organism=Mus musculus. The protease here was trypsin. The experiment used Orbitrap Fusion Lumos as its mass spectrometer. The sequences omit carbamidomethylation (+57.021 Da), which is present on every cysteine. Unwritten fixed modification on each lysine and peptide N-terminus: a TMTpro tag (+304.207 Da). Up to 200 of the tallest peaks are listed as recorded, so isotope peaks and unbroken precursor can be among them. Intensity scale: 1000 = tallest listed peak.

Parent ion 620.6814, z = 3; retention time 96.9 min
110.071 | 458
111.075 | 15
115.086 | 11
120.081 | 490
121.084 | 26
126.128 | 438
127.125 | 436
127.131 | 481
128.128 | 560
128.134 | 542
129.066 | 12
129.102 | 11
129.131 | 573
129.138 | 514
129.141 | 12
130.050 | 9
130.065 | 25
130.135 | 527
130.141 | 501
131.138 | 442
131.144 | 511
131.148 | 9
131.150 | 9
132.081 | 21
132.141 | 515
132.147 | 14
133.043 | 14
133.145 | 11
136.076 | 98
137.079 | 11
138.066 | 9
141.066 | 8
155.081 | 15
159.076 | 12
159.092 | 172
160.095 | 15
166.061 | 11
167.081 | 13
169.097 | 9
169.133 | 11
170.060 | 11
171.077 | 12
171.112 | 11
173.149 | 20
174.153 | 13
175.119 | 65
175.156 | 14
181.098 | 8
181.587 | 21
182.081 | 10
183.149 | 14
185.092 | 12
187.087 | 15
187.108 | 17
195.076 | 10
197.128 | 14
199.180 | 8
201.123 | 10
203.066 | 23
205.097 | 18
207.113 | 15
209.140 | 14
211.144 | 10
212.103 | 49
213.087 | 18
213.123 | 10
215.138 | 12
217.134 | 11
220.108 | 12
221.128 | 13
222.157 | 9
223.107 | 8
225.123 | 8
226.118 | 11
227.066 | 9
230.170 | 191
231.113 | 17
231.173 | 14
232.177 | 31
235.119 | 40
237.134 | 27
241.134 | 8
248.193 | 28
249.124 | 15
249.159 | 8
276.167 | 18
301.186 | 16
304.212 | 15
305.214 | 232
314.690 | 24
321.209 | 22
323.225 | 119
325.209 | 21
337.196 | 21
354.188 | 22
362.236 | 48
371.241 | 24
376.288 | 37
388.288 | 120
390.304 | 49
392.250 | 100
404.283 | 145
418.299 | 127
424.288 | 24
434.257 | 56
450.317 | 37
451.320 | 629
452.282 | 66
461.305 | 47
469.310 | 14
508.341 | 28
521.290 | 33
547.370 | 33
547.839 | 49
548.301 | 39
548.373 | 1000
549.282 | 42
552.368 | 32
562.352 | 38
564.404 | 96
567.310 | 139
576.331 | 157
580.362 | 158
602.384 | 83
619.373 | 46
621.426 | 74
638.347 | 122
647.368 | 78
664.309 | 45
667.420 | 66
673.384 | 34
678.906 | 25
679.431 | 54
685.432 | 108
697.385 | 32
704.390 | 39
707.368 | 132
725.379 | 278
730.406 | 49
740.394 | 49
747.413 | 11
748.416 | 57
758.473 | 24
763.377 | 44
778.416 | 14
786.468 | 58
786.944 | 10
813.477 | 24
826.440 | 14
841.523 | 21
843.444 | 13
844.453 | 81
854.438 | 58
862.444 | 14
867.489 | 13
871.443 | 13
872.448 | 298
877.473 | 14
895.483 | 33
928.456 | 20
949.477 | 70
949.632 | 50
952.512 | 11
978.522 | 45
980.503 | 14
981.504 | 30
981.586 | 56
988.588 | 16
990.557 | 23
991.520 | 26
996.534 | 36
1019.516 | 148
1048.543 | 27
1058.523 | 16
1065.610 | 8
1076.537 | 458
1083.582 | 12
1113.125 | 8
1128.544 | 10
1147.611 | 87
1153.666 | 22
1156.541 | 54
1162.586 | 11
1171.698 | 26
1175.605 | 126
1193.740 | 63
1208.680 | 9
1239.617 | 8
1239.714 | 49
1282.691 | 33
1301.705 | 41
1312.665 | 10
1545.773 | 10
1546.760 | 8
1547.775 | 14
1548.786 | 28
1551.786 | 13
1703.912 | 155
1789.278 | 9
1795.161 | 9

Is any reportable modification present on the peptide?
None to report.

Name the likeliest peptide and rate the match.
FDASFFGVHPK (confidence 0.99)

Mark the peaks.
y1 = 451.320 | y2 = 548.373 | y3 = 685.432 | y5 = 841.523 | y6 = 988.588 | y9++ = 647.368 | b1 = 452.282 | b2 = 567.310 | b3 = 638.347 | b4 = 725.379 | b5 = 872.448 | b6 = 1019.516 | b7 = 1076.537 | b8 = 1175.605 | b9 = 1312.665 | y3-H2O = 667.420 | b4-H2O = 707.368 | b5-H2O = 854.438 | b7-H2O = 1058.523 | a1 = 424.288 | a4 = 697.385 | a5 = 844.453 | a6 = 991.520 | a7 = 1048.543 | a8 = 1147.611 | int AS-H2O = 141.066 | int AS = 159.076 | int FG = 205.097 | int VH-CO = 209.140 | int HP = 235.119 | int VH = 237.134 | H immonium = 110.071 | F immonium = 120.081 | cleaved tag = 305.214 | tag reporter = 126.128 | tag reporter = 127.125 | tag reporter = 127.131 | tag reporter = 128.128 | tag reporter = 128.134 | tag reporter = 129.131 | tag reporter = 129.138 | tag reporter = 129.141 | tag reporter = 130.135 | tag reporter = 130.141 | tag reporter = 131.138 | tag reporter = 131.144 | tag reporter = 131.148 | tag reporter = 131.150 | tag reporter = 132.141 | tag reporter = 132.147 | tag reporter = 133.145 | H immonium iso1 = 111.075 | F immonium iso1 = 121.084

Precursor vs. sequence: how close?
The calculated m/z is 620.6815, so the error is -0.2 ppm.

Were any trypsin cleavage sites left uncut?
Zero.